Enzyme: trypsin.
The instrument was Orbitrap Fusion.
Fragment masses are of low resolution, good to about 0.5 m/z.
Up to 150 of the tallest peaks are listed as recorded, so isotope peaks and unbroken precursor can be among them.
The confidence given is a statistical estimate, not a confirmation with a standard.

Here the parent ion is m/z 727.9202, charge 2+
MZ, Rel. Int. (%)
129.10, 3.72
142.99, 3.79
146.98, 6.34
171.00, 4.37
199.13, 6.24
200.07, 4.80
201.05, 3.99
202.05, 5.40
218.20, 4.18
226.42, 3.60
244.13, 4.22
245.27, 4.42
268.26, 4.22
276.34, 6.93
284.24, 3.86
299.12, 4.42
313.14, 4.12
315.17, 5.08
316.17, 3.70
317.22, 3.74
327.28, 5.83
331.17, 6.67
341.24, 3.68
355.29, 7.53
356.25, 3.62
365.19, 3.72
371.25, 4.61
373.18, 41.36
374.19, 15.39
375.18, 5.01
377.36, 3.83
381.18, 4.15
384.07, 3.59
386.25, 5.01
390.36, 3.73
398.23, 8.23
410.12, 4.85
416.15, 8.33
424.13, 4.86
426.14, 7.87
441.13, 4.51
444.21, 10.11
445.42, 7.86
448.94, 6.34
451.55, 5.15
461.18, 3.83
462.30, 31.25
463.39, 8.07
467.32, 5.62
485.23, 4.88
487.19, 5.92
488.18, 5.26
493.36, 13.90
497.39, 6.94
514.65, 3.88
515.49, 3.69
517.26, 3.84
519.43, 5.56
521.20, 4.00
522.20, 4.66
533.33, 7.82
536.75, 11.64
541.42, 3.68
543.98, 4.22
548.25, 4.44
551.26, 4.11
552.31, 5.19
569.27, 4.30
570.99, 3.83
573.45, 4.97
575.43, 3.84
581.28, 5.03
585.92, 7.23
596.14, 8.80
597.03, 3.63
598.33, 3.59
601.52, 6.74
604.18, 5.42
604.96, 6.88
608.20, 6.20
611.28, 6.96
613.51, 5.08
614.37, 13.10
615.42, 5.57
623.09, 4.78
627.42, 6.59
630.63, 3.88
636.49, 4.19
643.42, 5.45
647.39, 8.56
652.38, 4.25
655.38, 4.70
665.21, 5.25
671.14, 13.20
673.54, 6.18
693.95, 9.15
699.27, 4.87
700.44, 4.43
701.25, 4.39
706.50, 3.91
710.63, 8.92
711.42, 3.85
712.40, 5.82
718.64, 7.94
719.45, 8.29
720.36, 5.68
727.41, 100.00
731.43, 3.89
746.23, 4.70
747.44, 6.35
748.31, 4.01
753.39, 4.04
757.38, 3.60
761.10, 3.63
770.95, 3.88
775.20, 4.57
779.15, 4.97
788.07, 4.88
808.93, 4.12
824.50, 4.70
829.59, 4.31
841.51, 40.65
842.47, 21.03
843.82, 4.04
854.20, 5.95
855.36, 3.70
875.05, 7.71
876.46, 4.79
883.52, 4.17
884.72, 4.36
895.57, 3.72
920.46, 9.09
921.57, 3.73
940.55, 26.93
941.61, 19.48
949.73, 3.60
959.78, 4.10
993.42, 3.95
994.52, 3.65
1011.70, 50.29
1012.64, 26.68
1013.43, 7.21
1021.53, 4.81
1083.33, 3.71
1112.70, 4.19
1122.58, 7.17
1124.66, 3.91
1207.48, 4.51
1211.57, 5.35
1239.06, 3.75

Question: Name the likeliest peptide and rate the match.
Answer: ESGGIAVITINRPK
Confidence: 99%

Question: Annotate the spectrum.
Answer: 129.10 is y1-H2O; 146.98 is y1; 199.13 is b2-H2O; 244.13 is y2; 313.14 is b4-H2O; 331.17 is b4; 426.14 is b5-H2O; 444.21 is b5; 614.37 is b7; 615.42 is b7 iso1; 627.42 is y5; 824.50 is y7-NH3; 841.51 is y7; 842.47 is y7 iso1; 940.55 is y8; 1011.70 is y9; 1012.64 is y9 iso1; 1124.66 is y10

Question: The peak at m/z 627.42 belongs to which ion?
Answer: m/z 627.42, ion y5, the last 5 residues (INRPK), charge 1+.

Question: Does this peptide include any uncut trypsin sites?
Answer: Count: 0.

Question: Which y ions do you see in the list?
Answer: y1, y2, y5, y7, y8, y9 and y10.

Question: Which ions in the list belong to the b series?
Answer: b4, b5 and b7.